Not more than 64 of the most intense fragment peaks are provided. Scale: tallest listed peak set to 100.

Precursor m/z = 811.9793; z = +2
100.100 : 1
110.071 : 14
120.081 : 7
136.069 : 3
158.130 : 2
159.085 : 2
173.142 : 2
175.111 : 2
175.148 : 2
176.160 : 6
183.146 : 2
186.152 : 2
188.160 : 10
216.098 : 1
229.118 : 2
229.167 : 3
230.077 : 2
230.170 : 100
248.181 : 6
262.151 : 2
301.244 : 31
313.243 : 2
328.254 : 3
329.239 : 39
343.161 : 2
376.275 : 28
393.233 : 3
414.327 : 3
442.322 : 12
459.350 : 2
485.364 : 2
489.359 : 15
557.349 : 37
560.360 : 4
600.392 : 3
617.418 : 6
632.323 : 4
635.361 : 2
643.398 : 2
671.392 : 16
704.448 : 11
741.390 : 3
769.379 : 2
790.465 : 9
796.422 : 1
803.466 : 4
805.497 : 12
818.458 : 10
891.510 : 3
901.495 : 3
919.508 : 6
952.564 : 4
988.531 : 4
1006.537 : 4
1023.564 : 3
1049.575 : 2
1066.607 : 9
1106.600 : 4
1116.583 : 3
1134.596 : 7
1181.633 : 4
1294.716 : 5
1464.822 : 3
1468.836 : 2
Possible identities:
* [TMT6plex]-VIDNFTSQLK[TMT6plex]	confident, 99%
Modified residues: a TMT 6/10/11-plex tag on the N-terminus and a TMT 6/10/11-plex tag on K10
Formula: C68[13C]8H125N15[15N]2O21
Calculated monoisotopic mass: 1621.9445 Da
Intensity explained: 81%
Backbone bonds with an ion: 9 of 9
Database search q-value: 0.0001
Species: Homo sapiens
Order not shown by the fragments: none
Peak labels: 230.170 = tag ion, 329.239 = b1, 557.349 = b3, 301.244 = a1, 376.275 = y1, 671.392 = b4, 489.359 = y2, 805.497 = y5, 442.322 = b2, 704.448 = y4, 818.458 = b5, 1066.607 = y7, 790.465 = a5, 120.081 = F immonium, 1134.596 = b8, 919.508 = b6, 617.418 = y3, 1294.716 = y9, 1006.537 = b7, 952.564 = y6, 803.466 = p-17^2+, 1181.633 = y8, 1106.600 = a8, 988.531 = b7-18, 414.327 = a2, 1116.583 = b8-18, 600.392 = y3-17, 891.510 = a6, 901.495 = b6-18, 343.161 = internal IDN, 230.077 = internal DN, 1049.575 = y7-17, 643.398 = a4, 229.118 = internal ID, 216.098 = internal SQ

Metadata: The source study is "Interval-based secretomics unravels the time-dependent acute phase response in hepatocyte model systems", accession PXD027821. The sample analysed here came from Homo sapiens. Secretomes dried, processed by SP3, digested with trypsin/LysC, TMT-labelled, pooled, high-pH reversed-phase fractionated into 8 fractions; nanoLC C18 50 cm, DDA on Q Exactive Plus or Orbitrap Fusion Lumos. The sample: material: secretome (cell culture supernatant). Protease: trypsin.